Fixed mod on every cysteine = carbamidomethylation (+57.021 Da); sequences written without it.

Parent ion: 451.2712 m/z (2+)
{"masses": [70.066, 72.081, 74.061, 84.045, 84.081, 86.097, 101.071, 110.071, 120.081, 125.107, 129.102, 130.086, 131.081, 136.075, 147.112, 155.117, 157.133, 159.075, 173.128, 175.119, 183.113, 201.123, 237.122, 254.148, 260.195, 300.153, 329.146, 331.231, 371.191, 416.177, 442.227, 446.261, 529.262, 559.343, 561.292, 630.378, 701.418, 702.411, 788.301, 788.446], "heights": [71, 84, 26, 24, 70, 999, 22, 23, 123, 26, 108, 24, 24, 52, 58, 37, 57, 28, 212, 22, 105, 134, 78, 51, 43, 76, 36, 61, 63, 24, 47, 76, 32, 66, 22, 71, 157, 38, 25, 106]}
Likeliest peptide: LSAAIDALK
Chance of being right: 0.99
Modified residues: none
Precursor error: -0.2 ppm
Matched intensity: 74%
Bonds covered: 8 of 8
Protein: Oxidoreductase (BATR1942_20795, A0ABM5M4I1)
Order taken from the database: none
Peak labels: 147.112 is y1, 260.195 is y2, 331.231 is y3, 446.261 is y4, 559.343 is y5, 630.378 is y6, 701.418 is y7, 788.446 is y8, 201.123 is b2, 129.102 is y1-H2O, 130.086 is y1-NH3, 183.113 is b2-H2O, 254.148 is b3-H2O, 173.128 is a2, 131.081 is internal SA-CO, 159.075 is internal SA, 300.153 is internal AID, 371.191 is internal AAID, 84.081 is immonium K-NH3, 86.097 is immonium L/I

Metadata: Material from Bacillus atrophaeus ATCC 9372 was analysed. Sample conditions: strain: ATCC 9372; material: spores; extract: SDS-PAGE single band, trypsin digest. Digestion of the proteins employed trypsin. The mass spectrometer used for acquisition was Q Exactive HF.